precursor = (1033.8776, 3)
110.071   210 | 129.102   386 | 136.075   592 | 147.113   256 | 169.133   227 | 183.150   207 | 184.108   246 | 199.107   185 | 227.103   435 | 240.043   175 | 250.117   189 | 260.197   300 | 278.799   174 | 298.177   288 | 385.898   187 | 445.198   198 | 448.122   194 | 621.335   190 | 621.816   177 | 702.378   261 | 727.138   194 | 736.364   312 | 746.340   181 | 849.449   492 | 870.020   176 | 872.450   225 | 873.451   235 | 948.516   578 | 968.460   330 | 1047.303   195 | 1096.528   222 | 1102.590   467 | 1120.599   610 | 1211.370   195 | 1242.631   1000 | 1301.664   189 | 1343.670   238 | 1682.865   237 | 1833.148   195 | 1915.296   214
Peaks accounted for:
147.113,y1 +K
702.378,y6
1242.631,y11
621.816,y11²⁺
1343.670,y12 +T
1682.865,y15 +PEL
621.335,b6
736.364,b7 +D
849.449,b8 +I
948.516,b9 +V
1120.599,b11 +AT
129.102,y1-H2O
1102.590,b11-H2O
199.107,int. TP
227.103,int. PE
298.177,int. PIS
110.071,imm(H)
Call: VAEALHDIVATPISPELTPADEKGEIQQK (confidence 0.90)
Mods: none; Formula: C136H223N35O47; Precursor error: -0.8 ppm; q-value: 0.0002

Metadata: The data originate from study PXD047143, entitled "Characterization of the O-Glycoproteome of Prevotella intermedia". In terms of species, the sample is from Prevotella intermedia ATCC 25611 = DSM 20706. Conditions of this sample: strain: ATCC 25611. Enzyme used for proteolysis: trypsin. The experiment used Orbitrap Fusion Lumos as its mass spectrometer.